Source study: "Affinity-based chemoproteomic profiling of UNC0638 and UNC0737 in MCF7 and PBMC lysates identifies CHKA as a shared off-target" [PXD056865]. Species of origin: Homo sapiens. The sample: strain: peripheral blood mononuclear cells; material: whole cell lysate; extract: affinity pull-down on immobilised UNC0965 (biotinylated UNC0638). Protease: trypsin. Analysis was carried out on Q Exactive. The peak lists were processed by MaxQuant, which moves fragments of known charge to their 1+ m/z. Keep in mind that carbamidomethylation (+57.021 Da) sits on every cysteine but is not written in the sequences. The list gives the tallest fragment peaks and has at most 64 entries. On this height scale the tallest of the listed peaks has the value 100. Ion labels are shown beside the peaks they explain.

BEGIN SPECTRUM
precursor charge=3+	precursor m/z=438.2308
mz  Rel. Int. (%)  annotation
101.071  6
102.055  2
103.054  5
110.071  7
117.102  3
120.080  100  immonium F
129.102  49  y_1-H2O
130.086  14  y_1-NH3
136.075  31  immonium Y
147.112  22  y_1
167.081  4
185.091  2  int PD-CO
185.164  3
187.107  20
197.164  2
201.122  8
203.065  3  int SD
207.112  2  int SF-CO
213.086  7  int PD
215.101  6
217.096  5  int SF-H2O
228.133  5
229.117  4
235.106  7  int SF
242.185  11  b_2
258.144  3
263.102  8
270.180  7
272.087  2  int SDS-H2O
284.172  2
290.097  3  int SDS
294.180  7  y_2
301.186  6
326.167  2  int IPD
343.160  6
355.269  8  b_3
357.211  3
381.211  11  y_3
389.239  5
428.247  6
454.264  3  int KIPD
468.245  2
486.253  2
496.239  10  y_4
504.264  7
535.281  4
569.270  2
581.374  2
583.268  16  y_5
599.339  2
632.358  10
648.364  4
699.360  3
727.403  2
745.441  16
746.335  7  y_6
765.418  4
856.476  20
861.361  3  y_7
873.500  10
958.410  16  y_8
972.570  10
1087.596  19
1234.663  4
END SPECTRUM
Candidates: {"IKIPDYSDSFK": "99%"}
PTMs: none; Formula: C61H93N13O19; Theoretical neutral mass: 1311.6711 Da; Precursor mass error: -0.4 ppm; Share of listed intensity explained: 58%; Backbone bonds with an ion: 9 of 10; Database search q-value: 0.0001; From protein: Bactericidal permeability-increasing protein (BPI, P17213); Observed mass: 1311.671 Da